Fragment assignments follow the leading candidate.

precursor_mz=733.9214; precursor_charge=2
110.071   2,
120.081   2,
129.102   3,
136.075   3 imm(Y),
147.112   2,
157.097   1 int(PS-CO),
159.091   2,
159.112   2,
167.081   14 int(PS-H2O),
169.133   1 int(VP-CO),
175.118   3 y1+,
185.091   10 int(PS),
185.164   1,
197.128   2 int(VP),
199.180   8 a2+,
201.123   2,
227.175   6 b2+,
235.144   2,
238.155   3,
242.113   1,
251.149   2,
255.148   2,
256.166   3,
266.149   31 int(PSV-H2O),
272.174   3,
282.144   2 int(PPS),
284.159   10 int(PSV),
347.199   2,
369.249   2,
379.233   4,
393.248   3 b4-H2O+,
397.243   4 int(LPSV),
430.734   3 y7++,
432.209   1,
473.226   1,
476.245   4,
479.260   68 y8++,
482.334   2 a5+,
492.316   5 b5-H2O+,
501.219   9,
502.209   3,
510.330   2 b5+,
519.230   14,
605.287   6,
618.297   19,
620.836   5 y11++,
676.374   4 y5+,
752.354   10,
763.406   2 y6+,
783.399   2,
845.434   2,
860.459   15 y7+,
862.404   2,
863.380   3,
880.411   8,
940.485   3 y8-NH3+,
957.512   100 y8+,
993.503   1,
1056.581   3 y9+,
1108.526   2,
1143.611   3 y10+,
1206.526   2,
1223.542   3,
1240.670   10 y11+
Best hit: ILPSVPPSPQYIR (99%)
Modified residues: none
Error: -0.7 ppm
Share of listed intensity explained: 71%
Bonds covered: 8 of 12
Protein match: Acetyl-coenzyme A thioesterase (ACOT12, Q8WYK0)
Residues: 475-487

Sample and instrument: Sample origin: Homo sapiens. The experiment used HCD for fragmentation.